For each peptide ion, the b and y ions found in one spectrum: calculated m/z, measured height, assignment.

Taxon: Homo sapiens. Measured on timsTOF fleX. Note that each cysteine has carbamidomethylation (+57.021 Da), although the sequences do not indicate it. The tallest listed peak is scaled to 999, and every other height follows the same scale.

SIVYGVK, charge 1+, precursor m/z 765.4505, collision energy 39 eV
303.203, int 847 [y3]
463.255, int 468 [b4]
466.266, int 291 [y4]
520.277, int 999 [b5]
565.334, int 847 [y5]
619.345, int 746 [b6]
678.419, int 480 [y6]

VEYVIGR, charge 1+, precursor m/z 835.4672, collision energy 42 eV
392.182, int 999 [b3]
444.293, int 96 [y4]
491.250, int 754 [b4]
604.334, int 587 [b5]
607.356, int 552 [y5]

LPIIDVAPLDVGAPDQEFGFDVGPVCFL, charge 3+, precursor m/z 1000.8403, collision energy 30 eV
279.170, int 782 [y2]
439.201, int 999 [y3]
635.322, int 478 [y5]
651.408, int 637 [b6]
692.344, int 912 [y6]
722.445, int 811 [b7]
791.412, int 738 [y7]
906.439, int 825 [y8]
932.582, int 579 [b9]
1110.529, int 275 [y10]
1146.677, int 376 [b11]
1203.698, int 854 [b12]
1274.735, int 608 [b13]

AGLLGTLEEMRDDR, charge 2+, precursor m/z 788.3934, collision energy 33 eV
290.146, int 999 [y2]
405.173, int 387 [y3]
626.387, int 527 [b7]
692.314, int 310 [y5]
821.357, int 240 [y6]
884.472, int 201 [b9]
1286.641, int 287 [b12]
1401.668, int 294 [b13]

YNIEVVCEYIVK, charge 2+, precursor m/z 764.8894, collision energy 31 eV
246.181, int 337 [y2]
278.114, int 479 [b2]
391.198, int 354 [b3]
520.240, int 412 [b4]
522.329, int 320 [y4]
619.309, int 358 [b5]
651.371, int 83 [y5]
718.377, int 92 [b6]
811.402, int 333 [y6]
878.408, int 92 [b7]
910.470, int 999 [y7]
1009.539, int 291 [y8]
1138.581, int 412 [y9]
1170.514, int 83 [b9]
1251.665, int 158 [y10]
1283.598, int 191 [b10]
1365.708, int 237 [y11]

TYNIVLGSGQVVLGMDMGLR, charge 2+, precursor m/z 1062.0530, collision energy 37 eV
379.161, int 692 [b3]
492.245, int 768 [b4]
591.292, int 845 [y5]
591.314, int 403 [b5]
704.398, int 596 [b6]
722.332, int 480 [y6]
761.419, int 394 [b7]
779.354, int 624 [y7]
848.451, int 624 [b8]
892.438, int 307 [y8]
991.506, int 596 [y9]
1033.531, int 442 [b10]
1090.575, int 547 [y10]
1132.600, int 230 [b11]
1231.668, int 221 [b12]
1275.655, int 999 [y12]
1362.687, int 413 [y13]
1401.774, int 403 [b14]
1419.708, int 279 [y14]
1532.792, int 211 [y15]

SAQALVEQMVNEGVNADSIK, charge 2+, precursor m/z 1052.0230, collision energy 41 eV
358.172, int 999 [b4]
471.256, int 629 [b5]
570.325, int 529 [b6]
699.367, int 490 [b7]
803.426, int 120 [y8]
958.466, int 959 [b9]
1046.511, int 639 [y10]
1057.535, int 400 [b10]
1145.580, int 360 [y11]

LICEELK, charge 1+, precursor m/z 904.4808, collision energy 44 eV
389.239, int 466 [y3]
518.282, int 514 [y4]
645.291, int 262 [b5]
678.313, int 999 [y5]
758.375, int 562 [b6]

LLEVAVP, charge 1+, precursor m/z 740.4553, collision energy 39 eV
356.218, int 50 [b3]
385.245, int 333 [y4]
514.287, int 454 [y5]
526.324, int 153 [b5]
627.371, int 999 [y6]